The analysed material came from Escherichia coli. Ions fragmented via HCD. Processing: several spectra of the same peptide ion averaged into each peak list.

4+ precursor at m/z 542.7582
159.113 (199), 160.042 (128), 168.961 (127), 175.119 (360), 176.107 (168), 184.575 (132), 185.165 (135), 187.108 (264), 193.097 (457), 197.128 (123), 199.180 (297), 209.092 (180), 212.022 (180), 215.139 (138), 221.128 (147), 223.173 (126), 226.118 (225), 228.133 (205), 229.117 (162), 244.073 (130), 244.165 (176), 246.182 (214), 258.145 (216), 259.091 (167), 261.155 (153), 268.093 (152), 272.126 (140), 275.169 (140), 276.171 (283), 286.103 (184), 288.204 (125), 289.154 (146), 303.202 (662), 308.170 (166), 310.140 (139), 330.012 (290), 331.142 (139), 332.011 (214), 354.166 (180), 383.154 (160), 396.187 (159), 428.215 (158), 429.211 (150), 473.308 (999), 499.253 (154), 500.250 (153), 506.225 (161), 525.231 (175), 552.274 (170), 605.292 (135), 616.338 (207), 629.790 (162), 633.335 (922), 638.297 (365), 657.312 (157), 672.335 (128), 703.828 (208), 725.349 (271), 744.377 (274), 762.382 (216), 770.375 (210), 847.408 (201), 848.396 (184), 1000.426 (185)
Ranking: {"FKDDVNEVRN(deam)GMEC(cam)GIGVK": "98%"}
Intensity explained: 39% | Bonds covered: 11 of 18 | From protein: Translation initiation factor IF-2 (infB, P0A705) | Residues: 848-866
Ions assigned:
internal GIG	228.133
y2	246.182
b2	276.171
y3	303.202
internal C(cam)GI	331.142
y5	473.308
internal EVRN(deam)	500.250
b4	506.225
b9 2+	552.274
b5	605.292
b11-NH3 2+	629.790
y6	633.335
b11 2+	638.297
b12 2+	703.828
y13 2+	725.349
y7-H2O	744.377
y7	762.382